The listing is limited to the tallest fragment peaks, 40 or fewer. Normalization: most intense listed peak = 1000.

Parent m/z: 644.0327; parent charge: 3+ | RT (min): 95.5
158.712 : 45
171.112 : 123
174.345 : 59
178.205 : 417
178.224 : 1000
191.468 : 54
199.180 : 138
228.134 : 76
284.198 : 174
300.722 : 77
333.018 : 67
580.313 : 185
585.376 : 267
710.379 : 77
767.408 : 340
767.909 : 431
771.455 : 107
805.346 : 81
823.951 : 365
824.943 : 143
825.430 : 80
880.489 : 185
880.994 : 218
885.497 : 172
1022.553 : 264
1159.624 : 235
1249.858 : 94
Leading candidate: GLLINFIHHNWPSLLR [99%]
Modifications: none; Formula: C92H140N26O20; Share of listed intensity explained: 59%; From protein: DNA topoisomerase 2-alpha (TOP2A, P11388); Protein positions: 551-566; Species: Homo sapiens; Precursor neutral mass: 1929.076 Da; Residues whose order the peaks leave open: G1-L2, F6-H8, P12-R16
Ions assigned: [(767.909, "y12++ iso1"), (823.951, "y13++"), (767.408, "y12++"), (585.376, "y5+"), (1022.553, "y8+"), (1159.624, "b10+"), (880.994, "y14++ iso1"), (880.489, "y14++"), (580.313, "b10++"), (284.198, "b3+"), (885.497, "y7+"), (171.112, "b2+"), (771.455, "y6+"), (710.379, "y11++"), (228.134, "IN internal")]

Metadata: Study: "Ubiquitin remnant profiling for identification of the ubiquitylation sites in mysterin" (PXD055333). The specimen is from Homo sapiens. Conditions of this sample: strain: HEK293T; material: cells; genotype: mysterin RING finger and ATPase mutant (H4014N/K2426A/K2775A) overexpression; extract: K-ε-GG ubiquitin remnant peptide enrichment. Protein cleavage by trypsin. The instrument was Orbitrap Fusion Lumos, and the fragmentation method was HCD.